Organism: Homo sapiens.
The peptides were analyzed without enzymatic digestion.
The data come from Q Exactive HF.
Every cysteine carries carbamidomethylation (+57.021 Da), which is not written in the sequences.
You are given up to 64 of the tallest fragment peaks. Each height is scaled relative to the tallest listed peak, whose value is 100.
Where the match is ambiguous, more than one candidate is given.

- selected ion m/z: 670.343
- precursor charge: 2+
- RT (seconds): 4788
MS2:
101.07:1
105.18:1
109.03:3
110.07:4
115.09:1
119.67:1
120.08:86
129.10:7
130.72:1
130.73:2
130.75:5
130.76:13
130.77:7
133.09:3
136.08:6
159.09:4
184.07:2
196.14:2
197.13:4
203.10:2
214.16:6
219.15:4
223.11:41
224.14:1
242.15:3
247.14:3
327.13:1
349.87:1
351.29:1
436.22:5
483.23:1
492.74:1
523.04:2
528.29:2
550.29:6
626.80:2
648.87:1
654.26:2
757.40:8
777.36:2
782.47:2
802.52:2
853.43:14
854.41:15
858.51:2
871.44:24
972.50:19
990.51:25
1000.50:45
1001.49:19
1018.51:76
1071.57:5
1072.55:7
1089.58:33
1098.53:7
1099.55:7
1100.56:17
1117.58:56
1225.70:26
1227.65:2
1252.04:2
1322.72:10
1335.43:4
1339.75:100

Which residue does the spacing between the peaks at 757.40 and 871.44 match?
The observed gap, 114.04, agrees with the residue mass of asparagine (N), 114.04.

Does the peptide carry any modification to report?
Nope.

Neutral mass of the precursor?
The calculation (m/z − 1.00728) × 2 returns 1338.671 Da.

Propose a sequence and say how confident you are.
QIFRPDNFVFG
ID confidence: 0.99

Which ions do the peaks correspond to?
101.07 is a1 | 120.08 is immonium F | 214.16 is a2 | 219.15 is internal FV-CO | 223.11 is y2 | 224.14 is b2-H2O | 242.15 is b2 | 247.14 is internal FV | 327.13 is internal PDN | 436.22 is b7 2+ | 483.23 is internal RPDN | 528.29 is b4-NH3 | 550.29 is b9-H2O 2+ | 757.40 is b6 | 777.36 is y7-H2O | 853.43 is b7-H2O | 854.41 is b7-NH3 | 871.44 is b7 | 990.51 is a8 | 1000.50 is b8-H2O | 1001.49 is b8-NH3 | 1018.51 is b8 | 1089.58 is a9 | 1098.53 is y9 | 1100.56 is b9-NH3 | 1117.58 is b9